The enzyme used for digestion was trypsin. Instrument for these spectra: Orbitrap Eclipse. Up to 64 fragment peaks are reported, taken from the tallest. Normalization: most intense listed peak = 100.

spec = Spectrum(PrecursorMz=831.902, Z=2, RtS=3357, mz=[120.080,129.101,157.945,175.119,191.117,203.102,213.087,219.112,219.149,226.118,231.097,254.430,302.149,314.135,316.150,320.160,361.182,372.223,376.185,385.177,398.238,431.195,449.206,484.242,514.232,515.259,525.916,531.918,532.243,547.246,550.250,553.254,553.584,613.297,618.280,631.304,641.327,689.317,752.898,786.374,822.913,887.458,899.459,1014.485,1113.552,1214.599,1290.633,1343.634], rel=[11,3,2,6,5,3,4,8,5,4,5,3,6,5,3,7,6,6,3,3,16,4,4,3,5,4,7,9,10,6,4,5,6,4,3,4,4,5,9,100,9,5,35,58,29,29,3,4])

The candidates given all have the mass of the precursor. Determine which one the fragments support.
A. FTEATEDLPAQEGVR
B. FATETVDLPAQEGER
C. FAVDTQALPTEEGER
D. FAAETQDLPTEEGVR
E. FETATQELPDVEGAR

Selected: B, FATETVDLPAQEGER.

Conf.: very strong, 99%
Identified fragments: imm. F = 120.080; y1 = 175.119; a2 = 191.117; TE-CO internal = 203.102; TE-H2O internal = 213.087; b2 = 219.112; TE internal = 231.097; b3-H2O = 302.149; TVD internal = 316.150; b3 = 320.160; y3 = 361.182; y7-NH3²⁺ = 385.177; b4-H2O = 431.195; b4 = 449.206; b5-H2O = 532.243; b5 = 550.250; y5 = 618.280; b6-H2O = 631.304; y6 = 689.317; y7 = 786.374; y8 = 899.459; y9 = 1014.485; y10 = 1113.552; y11 = 1214.599; y12 = 1343.634